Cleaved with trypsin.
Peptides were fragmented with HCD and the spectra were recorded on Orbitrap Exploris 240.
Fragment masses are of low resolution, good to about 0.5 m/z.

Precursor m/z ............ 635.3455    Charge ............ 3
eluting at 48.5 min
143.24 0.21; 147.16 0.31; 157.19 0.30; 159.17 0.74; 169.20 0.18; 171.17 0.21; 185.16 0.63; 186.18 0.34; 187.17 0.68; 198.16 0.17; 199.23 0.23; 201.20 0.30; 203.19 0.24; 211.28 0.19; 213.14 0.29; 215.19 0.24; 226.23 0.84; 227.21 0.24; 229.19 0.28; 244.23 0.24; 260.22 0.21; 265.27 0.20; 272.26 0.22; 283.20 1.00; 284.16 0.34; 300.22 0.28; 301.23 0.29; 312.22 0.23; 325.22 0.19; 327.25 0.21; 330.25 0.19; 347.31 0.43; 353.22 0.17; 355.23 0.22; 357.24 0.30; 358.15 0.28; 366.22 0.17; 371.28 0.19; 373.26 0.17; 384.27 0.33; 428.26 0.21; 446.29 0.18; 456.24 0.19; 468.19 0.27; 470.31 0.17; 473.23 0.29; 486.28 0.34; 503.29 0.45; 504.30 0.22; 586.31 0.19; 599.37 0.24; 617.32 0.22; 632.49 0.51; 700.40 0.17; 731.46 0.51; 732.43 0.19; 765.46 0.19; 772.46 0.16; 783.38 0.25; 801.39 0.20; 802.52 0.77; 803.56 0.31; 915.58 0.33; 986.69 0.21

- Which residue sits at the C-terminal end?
  K = lysine.

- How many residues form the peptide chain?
  Number of residues: 19.

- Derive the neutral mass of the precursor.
  (m/z − 1.00728) × 3 = 1903.015 Da.

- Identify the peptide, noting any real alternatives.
  ETGTDLTTVAIAVEGVSLK
Confidence in the match: secure, 99%

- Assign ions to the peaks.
  y(1) (147.16), a(2) (203.19), b(2)-H2O (213.14), y(2) (260.22), y(3)-NH3 (330.25), y(3) (347.31), y(7) 2+ (366.22), y(4) (446.29), y(5) (503.29), b(6) (617.32), y(6) (632.49), b(7)-H2O (700.40), y(7) (731.46), y(7) iso1 (732.43), b(8)-H2O (801.39), y(8) (802.52), y(8) iso1 (803.56), y(9) (915.58), y(10) (986.69)

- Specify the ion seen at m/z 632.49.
  The signal at m/z 632.49 corresponds to y(6), namely the last 6 residues (EGVSLK), charge 1+.

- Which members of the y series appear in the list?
  y1, y2, y3, y4, y5, y6, y7, y8, y9 and y10.

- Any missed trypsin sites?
  No missed cleavages.